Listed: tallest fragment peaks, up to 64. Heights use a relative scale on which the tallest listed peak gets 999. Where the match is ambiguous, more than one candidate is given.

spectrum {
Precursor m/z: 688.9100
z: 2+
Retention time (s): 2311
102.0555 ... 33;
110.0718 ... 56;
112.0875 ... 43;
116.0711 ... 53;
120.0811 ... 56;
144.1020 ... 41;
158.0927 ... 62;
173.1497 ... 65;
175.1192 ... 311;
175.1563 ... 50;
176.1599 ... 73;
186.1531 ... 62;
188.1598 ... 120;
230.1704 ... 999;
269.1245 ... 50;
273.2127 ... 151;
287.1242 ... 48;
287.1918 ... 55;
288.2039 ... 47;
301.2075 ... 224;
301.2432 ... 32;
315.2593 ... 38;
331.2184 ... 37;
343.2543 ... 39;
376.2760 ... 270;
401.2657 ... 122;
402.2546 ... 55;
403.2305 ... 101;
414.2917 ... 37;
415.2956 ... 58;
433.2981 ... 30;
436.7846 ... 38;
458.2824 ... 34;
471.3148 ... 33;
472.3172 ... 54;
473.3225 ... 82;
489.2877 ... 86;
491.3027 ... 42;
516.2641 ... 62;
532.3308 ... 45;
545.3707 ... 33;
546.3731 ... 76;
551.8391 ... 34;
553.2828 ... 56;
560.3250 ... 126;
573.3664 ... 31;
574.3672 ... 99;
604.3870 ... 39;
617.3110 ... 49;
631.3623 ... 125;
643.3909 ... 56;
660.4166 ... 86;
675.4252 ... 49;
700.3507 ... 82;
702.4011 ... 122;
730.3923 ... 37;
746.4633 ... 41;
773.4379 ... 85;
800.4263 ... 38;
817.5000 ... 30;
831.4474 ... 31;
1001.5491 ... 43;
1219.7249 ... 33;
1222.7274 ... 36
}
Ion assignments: 376.2760 [y1 +K(tmt)], 491.3027 [y2 +D], 604.3870 [y3 +L], 675.4252 [y4 +A], 746.4633 [y5 +A], 817.5000 [y6 +A], 301.2075 [b1 +(tmt)-A], 402.2546 [b2 +T], 489.2877 [b3 +S], 560.3250 [b4 +A], 631.3623 [b5 +A], 702.4011 [b6 +A], 773.4379 [b7 +A], 1001.5491 [b9 +LD], 273.2127 [a1], 532.3308 [a4], 230.1704 [whole tag]
Ranking:
1) (tmt)-ATSAAAALDK(tmt) - 0.90
Calculated mass: 1375.8077 Da; Protein match: Myosin-7B (Myh7b, A2AQP0); Residues: 1442-1451; Species: Mus musculus; Measured neutral mass: 1375.805 Da

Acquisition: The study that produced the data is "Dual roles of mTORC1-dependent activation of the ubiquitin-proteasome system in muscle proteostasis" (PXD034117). The sample comes from Mus musculus. Recorded for this sample: material: skeletal muscle. Proteins were proteolysed with trypsin. Data were collected on Q Exactive HF.